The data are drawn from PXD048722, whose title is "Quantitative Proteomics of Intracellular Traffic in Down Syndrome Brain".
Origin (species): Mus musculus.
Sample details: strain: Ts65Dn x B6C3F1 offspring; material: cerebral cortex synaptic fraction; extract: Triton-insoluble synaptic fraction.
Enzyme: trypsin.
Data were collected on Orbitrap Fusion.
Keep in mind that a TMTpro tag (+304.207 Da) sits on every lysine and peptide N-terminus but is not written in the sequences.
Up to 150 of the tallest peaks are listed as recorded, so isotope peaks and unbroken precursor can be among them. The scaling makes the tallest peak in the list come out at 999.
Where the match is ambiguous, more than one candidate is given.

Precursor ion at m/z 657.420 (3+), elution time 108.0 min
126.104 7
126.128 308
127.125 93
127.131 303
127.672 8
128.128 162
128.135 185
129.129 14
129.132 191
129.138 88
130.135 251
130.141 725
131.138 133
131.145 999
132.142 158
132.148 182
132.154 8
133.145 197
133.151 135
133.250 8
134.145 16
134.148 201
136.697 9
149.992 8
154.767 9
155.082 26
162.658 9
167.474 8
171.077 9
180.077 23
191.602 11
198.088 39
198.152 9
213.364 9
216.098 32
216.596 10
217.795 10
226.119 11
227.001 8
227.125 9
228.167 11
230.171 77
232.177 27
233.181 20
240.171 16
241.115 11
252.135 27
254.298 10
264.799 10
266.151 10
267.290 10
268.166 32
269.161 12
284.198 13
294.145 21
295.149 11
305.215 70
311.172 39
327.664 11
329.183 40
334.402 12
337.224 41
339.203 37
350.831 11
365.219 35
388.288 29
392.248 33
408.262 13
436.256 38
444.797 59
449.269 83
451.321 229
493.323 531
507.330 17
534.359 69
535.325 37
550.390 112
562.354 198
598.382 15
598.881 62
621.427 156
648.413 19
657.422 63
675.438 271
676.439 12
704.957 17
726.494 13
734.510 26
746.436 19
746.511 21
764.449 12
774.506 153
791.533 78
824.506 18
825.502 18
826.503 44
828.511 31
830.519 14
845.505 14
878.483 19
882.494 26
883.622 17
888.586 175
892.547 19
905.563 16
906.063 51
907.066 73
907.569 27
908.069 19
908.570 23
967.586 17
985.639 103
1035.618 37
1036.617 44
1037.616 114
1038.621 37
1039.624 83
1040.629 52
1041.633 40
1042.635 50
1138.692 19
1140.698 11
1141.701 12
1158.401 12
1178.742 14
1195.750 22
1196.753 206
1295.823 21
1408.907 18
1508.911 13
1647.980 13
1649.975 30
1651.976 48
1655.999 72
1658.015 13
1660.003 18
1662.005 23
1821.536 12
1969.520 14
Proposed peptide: SGILVPSEKK
How sure: near certain
Calculated monoisotopic mass: 1969.2393 Da | Explained intensity: 63% | Neutral mass: 1969.238 Da | Order not shown by the fragments: P6-E8
Interpreted peaks:
reporter: 131.145
reporter: 130.141
reporter: 126.128
reporter: 127.131
b4+: 675.438
reporter: 130.135
y1+: 451.321
y5+: 1196.753
reporter: 134.148
b3+: 562.354
reporter: 133.145
reporter: 129.132
reporter: 128.135
reporter: 132.148
reporter: 128.128
reporter: 132.142
b5+: 774.506
reporter: 133.151
reporter: 131.138
reporter: 127.125
reporter: 129.138
b2+: 449.269
intact tag: 305.215
a3+: 534.359
p+++: 657.422
y5++: 598.881
b1+: 392.248
a5+: 746.511
y6+: 1295.823
y6++: 648.413
int(PSEK): 746.436
y7+: 1408.907
y7++: 704.957
y2+: 883.622
reporter: 134.145
reporter: 129.129
y5-H2O+: 1178.742
int(GIL): 284.198
b4+ 13C: 676.439
reporter: 132.154